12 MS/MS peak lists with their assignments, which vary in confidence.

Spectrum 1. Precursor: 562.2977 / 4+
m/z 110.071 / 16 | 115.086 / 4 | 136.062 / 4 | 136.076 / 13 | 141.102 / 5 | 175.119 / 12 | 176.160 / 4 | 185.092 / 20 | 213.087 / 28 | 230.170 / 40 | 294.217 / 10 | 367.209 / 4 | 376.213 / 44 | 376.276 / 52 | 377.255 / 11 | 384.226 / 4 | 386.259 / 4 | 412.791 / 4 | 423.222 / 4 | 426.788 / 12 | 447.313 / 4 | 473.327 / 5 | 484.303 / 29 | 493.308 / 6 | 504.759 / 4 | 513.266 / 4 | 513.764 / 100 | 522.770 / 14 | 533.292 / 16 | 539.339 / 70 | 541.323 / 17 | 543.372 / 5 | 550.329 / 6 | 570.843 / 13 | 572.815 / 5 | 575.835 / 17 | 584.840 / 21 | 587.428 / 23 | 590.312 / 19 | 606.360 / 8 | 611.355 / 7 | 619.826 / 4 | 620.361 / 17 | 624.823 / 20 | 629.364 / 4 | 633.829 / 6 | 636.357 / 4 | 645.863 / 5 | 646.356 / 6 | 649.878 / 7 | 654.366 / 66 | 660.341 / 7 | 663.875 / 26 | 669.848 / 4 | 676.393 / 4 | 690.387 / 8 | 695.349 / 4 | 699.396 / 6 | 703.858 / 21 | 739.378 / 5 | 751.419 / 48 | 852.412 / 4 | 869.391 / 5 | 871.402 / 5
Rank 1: (+229.16)-K(+229.16)PS(+79.97)VDNSASAPDYK(+229.16) (confidence 99%)
Explained peaks:
136.08 Imm-Y
185.09 internal PD-CO
213.09 internal PD
230.17 whole tag
294.22 b1++
367.21 y4-H2O++
376.21 y4++
376.28 y1+
377.26 b3-H3PO4++
426.79 b4-H3PO4++
484.30 b5-H3PO4++
533.29 b5++
539.34 y2+
541.32 b6-H3PO4++
584.84 b7-H3PO4++
587.43 b1+
590.31 b6++
620.36 b8-H3PO4++
624.82 b7-H2O++
633.83 b7++
636.36 y3-H2O+
654.37 y3+
660.34 b8-H2O++
663.88 b9-H3PO4++
699.40 b10-H3PO4++
703.86 b9-H2O++
739.38 b10-H2O++
751.42 y4+

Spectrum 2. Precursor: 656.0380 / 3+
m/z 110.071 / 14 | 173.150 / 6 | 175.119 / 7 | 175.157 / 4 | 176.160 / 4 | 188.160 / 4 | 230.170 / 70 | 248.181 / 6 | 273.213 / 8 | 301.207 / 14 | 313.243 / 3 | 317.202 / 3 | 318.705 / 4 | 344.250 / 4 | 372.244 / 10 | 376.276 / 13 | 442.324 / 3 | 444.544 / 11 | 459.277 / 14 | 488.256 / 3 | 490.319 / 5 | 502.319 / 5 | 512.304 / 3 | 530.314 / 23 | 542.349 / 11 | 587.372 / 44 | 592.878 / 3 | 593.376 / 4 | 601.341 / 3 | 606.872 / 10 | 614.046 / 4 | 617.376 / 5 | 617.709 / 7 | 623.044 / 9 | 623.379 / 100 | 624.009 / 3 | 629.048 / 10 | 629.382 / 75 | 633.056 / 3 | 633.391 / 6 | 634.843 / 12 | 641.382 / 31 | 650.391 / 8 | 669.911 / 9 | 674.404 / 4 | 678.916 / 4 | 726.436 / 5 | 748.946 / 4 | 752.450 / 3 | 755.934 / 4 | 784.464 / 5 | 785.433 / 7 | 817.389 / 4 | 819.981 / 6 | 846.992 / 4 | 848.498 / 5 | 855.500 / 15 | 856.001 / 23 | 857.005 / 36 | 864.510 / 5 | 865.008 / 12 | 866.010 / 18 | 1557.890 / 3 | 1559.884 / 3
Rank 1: (+229.16)-AASAPVK(+229.16)ES(+79.97)PNK(+229.16) (confidence 99%)
Explained peaks:
230.17 whole tag
273.21 a1+
301.21 b1+
344.25 a2+
372.24 b2+
376.28 y1+
459.28 b3+
490.32 y2+
502.32 a4+
512.30 b4-H2O+
530.31 b4+
542.35 b7++
587.37 y3+
606.87 b8++
623.38 prec-H3PO4+++
641.38 b9-H3PO4++
669.91 y8-H3PO4++
726.44 b6+
748.95 y10-H3PO4++
784.46 y11-H3PO4++
785.43 y5-H3PO4+

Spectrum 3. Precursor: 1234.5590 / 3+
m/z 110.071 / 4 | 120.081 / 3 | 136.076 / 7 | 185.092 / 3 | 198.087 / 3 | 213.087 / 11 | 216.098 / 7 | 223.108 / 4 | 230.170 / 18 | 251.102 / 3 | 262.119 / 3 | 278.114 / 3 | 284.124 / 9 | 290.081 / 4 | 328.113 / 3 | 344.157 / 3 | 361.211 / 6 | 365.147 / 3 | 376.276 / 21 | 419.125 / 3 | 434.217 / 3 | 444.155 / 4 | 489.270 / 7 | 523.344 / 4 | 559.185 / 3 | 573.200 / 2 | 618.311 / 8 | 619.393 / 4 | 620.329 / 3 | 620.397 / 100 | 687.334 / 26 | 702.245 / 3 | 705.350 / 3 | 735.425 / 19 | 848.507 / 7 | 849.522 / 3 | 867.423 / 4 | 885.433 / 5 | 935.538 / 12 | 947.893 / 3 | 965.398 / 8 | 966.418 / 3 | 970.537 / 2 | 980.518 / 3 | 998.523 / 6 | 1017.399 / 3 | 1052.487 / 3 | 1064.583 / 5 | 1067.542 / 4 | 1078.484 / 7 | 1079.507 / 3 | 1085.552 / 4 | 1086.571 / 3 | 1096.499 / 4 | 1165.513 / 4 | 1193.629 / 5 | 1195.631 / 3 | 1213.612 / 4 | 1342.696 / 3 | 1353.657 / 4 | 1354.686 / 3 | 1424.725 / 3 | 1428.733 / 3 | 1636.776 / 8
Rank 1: (+229.16)-MQES(+79.97)PTLSQQSYNFDPDAC(+57.02)EESLDPFK(+229.16) (confidence 98%)
Explained peaks:
120.08 Imm-F
136.08 Imm-Y
185.09 internal DP-CO
198.09 internal SQ-H2O
213.09 internal DP
216.10 internal SQ
223.11 internal SY-CO
230.17 whole tag
251.10 internal SY
262.12 internal NF
278.11 internal YN
284.12 internal PDA
290.08 internal C(+57.02)E
328.11 internal DPD
344.16 internal SQQ
361.21 b1+
365.15 internal SYN
376.28 y1+
419.13 internal C(+57.02)EE
444.16 internal PDAC(+57.02)
489.27 b2+
523.34 y2+
573.20 internal PDAC(+57.02)E
618.31 b3+
620.40 y3+
687.33 b4-H3PO4+
702.25 internal PDAC(+57.02)EE
735.43 y4+
848.51 y5+
885.43 b6-H3PO4+
935.54 y6+
965.40 b6-H2O+
998.52 b7-H3PO4+
1064.58 y7+
1078.48 b7-H2O+
1085.55 b8-H3PO4+
1096.50 b7+
1165.51 b8-H2O+
1193.63 y8+
1213.61 b9-H3PO4+
1353.66 y9+
1636.78 y12+

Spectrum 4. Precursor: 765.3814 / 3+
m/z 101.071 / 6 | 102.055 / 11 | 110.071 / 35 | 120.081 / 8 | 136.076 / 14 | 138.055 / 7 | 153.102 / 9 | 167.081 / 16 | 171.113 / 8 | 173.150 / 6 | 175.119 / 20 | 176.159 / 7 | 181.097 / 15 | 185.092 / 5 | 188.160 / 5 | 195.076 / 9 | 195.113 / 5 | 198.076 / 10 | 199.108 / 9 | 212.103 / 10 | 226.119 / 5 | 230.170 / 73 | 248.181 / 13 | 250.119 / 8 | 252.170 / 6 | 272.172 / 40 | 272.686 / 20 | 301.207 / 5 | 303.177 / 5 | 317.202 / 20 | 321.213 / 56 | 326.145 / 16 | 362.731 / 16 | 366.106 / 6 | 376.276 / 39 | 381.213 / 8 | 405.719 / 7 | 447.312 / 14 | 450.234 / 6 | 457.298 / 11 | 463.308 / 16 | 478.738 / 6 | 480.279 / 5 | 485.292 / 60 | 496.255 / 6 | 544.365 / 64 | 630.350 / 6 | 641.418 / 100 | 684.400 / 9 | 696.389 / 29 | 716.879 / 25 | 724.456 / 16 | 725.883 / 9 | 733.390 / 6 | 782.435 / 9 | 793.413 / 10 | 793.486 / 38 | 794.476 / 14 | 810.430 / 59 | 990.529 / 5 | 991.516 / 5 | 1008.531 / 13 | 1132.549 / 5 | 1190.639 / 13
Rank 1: (+229.16)-SPAPNNPTLS(+79.97)PST(+79.97)PPAK(+229.16) (confidence 90%); else (+229.16)-SPAPNNPTLSPS(+79.97)T(+79.97)PPAK(+229.16) (confidence 5%)
Positional isomers that this scan does not fully resolve.
Explained peaks (first sequence):
167.08 internal PS-H2O
171.11 internal PT-CO
181.10 internal PT-H2O
185.09 internal PS
195.11 internal PP
199.11 internal PT
212.10 internal PN
230.17 whole tag
272.69 y3++
317.20 b1+
321.21 y4++
326.15 internal PNN
362.73 y5-H3PO4++
366.11 internal PST(+79.97)
376.28 y1+
447.31 y2+
457.30 a3+
485.29 b3+
544.37 y3+
641.42 y4+
696.39 b5+
724.46 y5-H3PO4+
782.44 a6+
810.43 b6+
990.53 b8-H2O+
1008.53 b8+
1190.64 b10-H3PO4+

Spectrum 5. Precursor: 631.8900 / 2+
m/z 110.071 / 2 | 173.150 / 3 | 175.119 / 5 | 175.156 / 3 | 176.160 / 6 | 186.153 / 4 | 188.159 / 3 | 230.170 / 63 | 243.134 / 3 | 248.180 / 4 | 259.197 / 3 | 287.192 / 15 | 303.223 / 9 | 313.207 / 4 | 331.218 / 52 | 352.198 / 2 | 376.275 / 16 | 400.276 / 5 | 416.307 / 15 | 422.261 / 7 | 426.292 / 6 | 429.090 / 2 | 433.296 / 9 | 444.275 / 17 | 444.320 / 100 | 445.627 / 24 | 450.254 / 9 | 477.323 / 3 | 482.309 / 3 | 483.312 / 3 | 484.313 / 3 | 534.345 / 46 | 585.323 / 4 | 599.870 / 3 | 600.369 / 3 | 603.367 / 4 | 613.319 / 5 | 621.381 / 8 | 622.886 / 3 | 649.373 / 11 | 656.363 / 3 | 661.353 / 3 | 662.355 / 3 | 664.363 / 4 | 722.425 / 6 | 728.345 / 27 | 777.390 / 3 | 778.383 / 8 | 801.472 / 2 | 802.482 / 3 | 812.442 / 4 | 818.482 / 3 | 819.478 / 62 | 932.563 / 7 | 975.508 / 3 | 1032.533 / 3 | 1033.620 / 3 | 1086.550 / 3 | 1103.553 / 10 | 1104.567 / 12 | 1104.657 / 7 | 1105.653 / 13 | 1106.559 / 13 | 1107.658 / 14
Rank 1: (+229.16)-TIPTSTGK(+229.16) (confidence 99%)
Explained peaks:
230.17 whole tag
303.22 a1+
331.22 b1+
376.28 y1+
416.31 a2+
426.29 b2-H2O+
433.30 y2+
534.35 y3+
603.37 y4-H2O+
621.38 y4+
622.89 prec-H2O++
722.43 y5+
801.47 y6-H2O+
802.48 y6-H2O+ isotope
819.48 y6+
932.56 y7+

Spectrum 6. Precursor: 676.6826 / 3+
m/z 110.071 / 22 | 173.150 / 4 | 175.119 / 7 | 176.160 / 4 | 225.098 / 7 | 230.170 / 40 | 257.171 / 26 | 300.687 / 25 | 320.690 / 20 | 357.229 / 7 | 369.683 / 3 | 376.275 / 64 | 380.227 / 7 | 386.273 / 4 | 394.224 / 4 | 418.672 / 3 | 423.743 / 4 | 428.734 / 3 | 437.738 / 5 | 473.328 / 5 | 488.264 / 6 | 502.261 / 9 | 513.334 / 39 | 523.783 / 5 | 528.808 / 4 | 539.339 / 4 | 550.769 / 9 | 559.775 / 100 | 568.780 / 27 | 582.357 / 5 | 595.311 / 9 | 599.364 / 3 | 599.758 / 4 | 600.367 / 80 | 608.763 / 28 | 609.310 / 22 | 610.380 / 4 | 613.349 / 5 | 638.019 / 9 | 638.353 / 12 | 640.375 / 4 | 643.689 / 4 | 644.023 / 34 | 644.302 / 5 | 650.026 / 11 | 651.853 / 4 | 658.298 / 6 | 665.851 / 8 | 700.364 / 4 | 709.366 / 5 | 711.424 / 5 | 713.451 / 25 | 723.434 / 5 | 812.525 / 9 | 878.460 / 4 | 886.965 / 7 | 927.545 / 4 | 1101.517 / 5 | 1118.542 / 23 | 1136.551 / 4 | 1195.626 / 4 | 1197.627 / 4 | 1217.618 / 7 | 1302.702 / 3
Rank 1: (+229.16)-RQGS(+79.97)FSEDVISHK(+229.16) (confidence 99%)
Explained peaks:
110.07 Imm-H
225.10 internal SH
230.17 whole tag
257.17 y2++
300.69 y3++
320.69 b4-H3PO4++
357.23 y4++
369.68 b4++
376.28 y1+
386.27 b1+
394.22 b5-H3PO4++
437.74 b6-H3PO4++
502.26 b7-H3PO4++
513.33 y2+
559.78 b8-H3PO4++
582.36 y3-H2O+
599.76 b8-H2O++
600.37 y3+
608.76 b8++
609.31 b9-H3PO4++
640.38 b4-H3PO4+
644.02 prec-H3PO4+++
658.30 b9++
665.85 b10-H3PO4++
709.37 b11-H3PO4++
713.45 y4+
812.53 y5+
927.55 y6+
1118.54 b8-H3PO4+
1217.62 b9-H3PO4+

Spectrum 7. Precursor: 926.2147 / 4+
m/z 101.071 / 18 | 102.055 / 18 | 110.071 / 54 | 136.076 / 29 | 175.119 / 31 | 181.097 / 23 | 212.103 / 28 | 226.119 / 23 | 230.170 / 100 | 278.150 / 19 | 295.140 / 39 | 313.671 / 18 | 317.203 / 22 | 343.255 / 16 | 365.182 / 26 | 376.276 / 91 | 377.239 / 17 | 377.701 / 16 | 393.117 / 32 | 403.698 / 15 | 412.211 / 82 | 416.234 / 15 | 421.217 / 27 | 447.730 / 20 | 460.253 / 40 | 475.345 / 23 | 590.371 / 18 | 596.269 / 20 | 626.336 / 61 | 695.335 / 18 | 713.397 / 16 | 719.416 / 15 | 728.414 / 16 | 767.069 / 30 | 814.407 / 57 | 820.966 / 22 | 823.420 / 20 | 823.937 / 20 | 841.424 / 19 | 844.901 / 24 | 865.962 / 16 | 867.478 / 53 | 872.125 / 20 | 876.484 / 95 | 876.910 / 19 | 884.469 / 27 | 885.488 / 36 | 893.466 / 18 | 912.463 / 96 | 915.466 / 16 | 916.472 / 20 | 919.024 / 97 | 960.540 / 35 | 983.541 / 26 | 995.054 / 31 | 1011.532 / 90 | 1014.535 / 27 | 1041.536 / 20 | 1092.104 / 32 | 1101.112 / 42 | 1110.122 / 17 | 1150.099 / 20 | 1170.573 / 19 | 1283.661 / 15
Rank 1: (+229.16)-SPPDQSAVPNT(+79.97)PPST(+79.97)PVK(+229.16)LEGGLPQEPTSR (confidence 85%); else (+229.16)-SPPDQSAVPNT(+79.97)PPS(+79.97)TPVK(+229.16)LEGGLPQEPTSR (confidence 10%)
Positional isomers that this scan does not fully resolve.
Explained peaks (first sequence):
101.07 Imm-Q
102.06 Imm-E
175.12 y1+
230.17 whole tag
317.20 b1+
393.12 internal PNT(+79.97)
460.25 y4+
596.27 internal PPDQSA
626.34 b4+
767.07 y19+++
814.41 y7+
820.97 y13++
823.42 b6-H2O+
841.42 b6+
884.47 a7+
912.46 b7+
919.02 y15++
960.54 y16-H3PO4++
983.54 a8+
1011.53 b8+
1041.54 y10+
1101.11 y19-H3PO4++
1150.10 y19++
1170.57 y11+
1283.66 y12+

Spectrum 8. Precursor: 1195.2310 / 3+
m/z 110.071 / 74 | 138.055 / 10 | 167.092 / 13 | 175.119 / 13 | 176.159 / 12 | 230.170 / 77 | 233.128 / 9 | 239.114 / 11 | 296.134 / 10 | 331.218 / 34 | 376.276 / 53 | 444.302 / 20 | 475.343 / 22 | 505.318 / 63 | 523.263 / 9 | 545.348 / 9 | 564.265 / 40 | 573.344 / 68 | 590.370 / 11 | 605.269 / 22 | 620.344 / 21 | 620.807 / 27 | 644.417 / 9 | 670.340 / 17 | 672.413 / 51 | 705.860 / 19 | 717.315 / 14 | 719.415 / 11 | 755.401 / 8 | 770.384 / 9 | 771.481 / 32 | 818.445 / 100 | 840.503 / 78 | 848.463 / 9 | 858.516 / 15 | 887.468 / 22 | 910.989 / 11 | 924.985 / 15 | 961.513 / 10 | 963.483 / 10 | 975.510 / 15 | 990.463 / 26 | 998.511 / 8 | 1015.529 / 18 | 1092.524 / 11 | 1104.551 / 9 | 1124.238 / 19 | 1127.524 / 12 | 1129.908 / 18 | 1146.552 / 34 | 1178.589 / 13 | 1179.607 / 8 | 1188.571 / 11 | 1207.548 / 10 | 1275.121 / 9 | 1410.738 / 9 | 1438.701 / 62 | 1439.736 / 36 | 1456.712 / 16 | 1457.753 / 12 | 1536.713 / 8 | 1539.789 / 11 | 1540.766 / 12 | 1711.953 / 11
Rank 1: (+229.16)-TLEVVS(+79.97)PSQSVTGSAGHTPYYQS(+79.97)PTDEK(+229.16) (confidence 40%); else (+229.16)-TLEVVSPS(+79.97)QSVTGSAGHTPYYQS(+79.97)PTDEK(+229.16) (confidence 40%); else (+229.16)-TLEVVSPSQS(+79.97)VTGSAGHTPYYQS(+79.97)PTDEK(+229.16) (confidence 10%)
Positional isomers that this scan does not fully resolve.
Explained peaks (first sequence):
110.07 Imm-H
230.17 whole tag
239.11 internal HT
296.13 internal GHT
331.22 b1+
376.28 y1+
444.30 b2+
505.32 y2+
545.35 a3+
573.34 b3+
620.34 y3+
644.42 a4+
672.41 b4+
770.38 y11-H3PO4++
771.48 b5+
818.45 y5+
840.50 b6-H3PO4+
887.47 y6-H3PO4+
924.99 b17-H3PO4++
975.51 b18-H3PO4++
1015.53 y7-H3PO4+
1104.55 b8-H2O+
1178.59 y8-H3PO4+
1438.70 y10-H3PO4+

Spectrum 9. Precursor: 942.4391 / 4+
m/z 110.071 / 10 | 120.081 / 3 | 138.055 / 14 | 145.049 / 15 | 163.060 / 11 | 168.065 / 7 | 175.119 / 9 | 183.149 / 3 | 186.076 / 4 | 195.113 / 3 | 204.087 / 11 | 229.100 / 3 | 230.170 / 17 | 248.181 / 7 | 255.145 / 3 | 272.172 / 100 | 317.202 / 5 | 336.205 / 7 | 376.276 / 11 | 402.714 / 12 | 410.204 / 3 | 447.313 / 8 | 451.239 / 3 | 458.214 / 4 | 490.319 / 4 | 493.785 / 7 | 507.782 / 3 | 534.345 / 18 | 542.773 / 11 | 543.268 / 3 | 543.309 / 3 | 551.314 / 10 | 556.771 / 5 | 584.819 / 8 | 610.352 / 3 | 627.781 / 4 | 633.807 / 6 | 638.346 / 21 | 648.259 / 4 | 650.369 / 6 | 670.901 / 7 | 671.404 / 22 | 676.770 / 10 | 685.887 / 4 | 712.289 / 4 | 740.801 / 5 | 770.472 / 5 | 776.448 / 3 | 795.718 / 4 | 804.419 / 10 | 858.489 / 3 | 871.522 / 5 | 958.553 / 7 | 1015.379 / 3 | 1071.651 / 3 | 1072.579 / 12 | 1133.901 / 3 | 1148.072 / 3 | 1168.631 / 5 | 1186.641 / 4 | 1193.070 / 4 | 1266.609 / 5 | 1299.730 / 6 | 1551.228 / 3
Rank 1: (+229.16)-SPHSPS(+79.97)PIAT(+79.97)PPSQSSSC(+57.02)SDAPMLSTVHSAK(+229.16) (confidence 25%); else (+229.16)-SPHSPS(+79.97)PIATPPSQS(+79.97)SSC(+57.02)SDAPMLSTVHSAK(+229.16) (confidence 15%); else (+229.16)-SPHSPS(+79.97)PIATPPSQSS(+79.97)SC(+57.02)SDAPMLSTVHSAK(+229.16) (confidence 15%); else (+229.16)-SPHSPS(+79.97)PIATPPSQSSS(+79.97)C(+57.02)SDAPMLSTVHSAK(+229.16) (confidence 15%); else anything else (confidence 30%)
Positional isomers that this scan does not fully resolve.
Explained peaks (first sequence):
110.07 Imm-H
230.17 whole tag
317.20 b1+
336.21 y4++
376.28 y1+
402.71 b6-H3PO4++
410.20 internal PPSQ
447.31 y2+
451.24 b7-H3PO4++
507.78 b8-H3PO4++
534.35 y3+
551.31 b3+
556.77 b8++
610.35 a4+
633.81 b10-H3PO4++
638.35 b4+
650.37 y10++
671.40 y4+
685.89 y11++
770.47 y5+
804.42 b6-H3PO4+
871.52 y6+
958.55 y7+
1193.07 y21-H2O++
1266.61 b10-H3PO4+
1299.73 y10+

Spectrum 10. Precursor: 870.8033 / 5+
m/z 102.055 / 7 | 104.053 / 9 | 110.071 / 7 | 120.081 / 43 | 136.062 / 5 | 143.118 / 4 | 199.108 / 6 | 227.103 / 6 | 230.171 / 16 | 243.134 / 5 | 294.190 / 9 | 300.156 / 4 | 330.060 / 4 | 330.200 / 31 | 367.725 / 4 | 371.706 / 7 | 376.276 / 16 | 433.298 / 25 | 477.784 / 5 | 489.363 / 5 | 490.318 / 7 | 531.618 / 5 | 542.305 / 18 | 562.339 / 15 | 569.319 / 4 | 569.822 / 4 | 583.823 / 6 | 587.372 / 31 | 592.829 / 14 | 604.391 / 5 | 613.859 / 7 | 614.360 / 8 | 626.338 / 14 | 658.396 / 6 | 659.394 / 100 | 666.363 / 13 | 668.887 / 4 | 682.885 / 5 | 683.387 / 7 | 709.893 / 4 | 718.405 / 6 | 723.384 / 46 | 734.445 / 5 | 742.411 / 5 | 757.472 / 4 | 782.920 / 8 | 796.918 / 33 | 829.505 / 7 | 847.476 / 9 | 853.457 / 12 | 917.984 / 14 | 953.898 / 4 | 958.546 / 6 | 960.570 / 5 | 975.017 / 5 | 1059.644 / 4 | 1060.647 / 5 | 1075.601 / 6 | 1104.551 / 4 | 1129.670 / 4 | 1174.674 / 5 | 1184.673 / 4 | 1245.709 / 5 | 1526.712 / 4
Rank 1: (+229.16)-RPSGDVLETFNFLENADDS(+79.97)DEEENDMIEGIPEGK(+229.16) (confidence 90%)
Explained peaks:
102.06 Imm-E
104.05 Imm-M
120.08 Imm-F
199.11 internal PE-CO
227.10 internal PE
230.17 whole tag
243.13 internal LE
300.16 internal IEG
330.20 y4++
371.71 b5++
376.28 y1+
433.30 y2+
477.78 b7++
542.31 b8++
562.34 y3+
583.82 b9-H2O++
592.83 b9++
659.39 y4+
666.36 b10++
723.38 b11++
742.41 b5+
796.92 b12++
829.51 y6+
853.46 b13++
917.98 b14++
958.55 y7+

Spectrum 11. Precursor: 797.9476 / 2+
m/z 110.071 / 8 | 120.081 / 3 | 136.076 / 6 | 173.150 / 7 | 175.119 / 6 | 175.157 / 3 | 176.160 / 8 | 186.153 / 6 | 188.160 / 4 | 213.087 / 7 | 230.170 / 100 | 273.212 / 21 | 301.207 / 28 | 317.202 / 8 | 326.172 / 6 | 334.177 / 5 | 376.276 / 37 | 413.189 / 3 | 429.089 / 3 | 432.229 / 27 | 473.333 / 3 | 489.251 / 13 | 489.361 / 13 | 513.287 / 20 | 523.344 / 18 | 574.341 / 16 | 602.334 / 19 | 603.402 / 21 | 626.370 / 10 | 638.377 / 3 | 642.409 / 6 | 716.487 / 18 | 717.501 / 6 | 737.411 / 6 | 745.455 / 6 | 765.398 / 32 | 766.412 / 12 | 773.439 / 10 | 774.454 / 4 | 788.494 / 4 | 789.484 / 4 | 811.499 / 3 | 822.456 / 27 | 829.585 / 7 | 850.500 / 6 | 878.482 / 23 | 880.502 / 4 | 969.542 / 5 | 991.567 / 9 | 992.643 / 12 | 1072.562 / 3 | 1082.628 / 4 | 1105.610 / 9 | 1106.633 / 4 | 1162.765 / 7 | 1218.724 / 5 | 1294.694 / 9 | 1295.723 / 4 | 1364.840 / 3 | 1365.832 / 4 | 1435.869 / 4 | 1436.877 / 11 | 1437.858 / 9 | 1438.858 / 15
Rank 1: (+229.16)-APDLFPSDFK(+229.16) (confidence 99%)
Explained peaks:
120.08 Imm-F
230.17 whole tag
273.21 a1+
301.21 b1+
326.17 internal PDL
376.28 y1+
513.29 b3+
523.34 y2+
626.37 b4+
638.38 y3+
773.44 b5+
822.46 y5+
1294.69 y9+

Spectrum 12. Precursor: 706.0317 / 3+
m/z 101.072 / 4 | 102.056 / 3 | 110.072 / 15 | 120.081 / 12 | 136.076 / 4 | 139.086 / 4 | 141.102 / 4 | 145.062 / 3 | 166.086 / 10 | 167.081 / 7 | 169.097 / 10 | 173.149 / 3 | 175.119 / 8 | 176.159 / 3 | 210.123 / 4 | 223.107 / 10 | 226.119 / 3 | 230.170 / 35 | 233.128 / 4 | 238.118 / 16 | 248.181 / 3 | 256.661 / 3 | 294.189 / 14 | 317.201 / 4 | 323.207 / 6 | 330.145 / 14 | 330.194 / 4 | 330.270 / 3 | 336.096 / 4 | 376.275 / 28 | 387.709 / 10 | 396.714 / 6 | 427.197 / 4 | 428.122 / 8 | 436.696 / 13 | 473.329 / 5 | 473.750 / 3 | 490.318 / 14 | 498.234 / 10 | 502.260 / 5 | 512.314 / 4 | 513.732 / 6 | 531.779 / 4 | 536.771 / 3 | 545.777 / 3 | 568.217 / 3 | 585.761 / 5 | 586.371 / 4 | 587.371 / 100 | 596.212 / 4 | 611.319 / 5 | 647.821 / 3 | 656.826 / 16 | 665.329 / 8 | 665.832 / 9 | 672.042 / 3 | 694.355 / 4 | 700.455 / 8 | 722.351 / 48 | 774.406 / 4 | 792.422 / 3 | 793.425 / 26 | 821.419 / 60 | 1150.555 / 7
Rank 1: (+229.16)-SSSSSGVPYS(+79.97)PAIPNK(+229.16) (confidence 98%)
Explained peaks:
136.08 Imm-Y
141.10 internal PA-CO
145.06 internal SG
169.10 internal PA
230.17 whole tag
294.19 y3++
317.20 b1+
336.10 internal S(+79.97)PA
376.28 y1+
428.12 internal PYS(+79.97)
490.32 y2+
587.37 y3+
596.21 internal PYS(+79.97)PA
665.33 b5+
694.36 a6+
700.46 y4+
722.35 b6+
793.43 a7+
821.42 b7+
1150.56 b10-H3PO4+

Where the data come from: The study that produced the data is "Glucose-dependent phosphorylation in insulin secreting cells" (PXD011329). Sample from Rattus norvegicus. Digest: trypsin. Instrument of acquisition: LTQ Orbitrap Elite.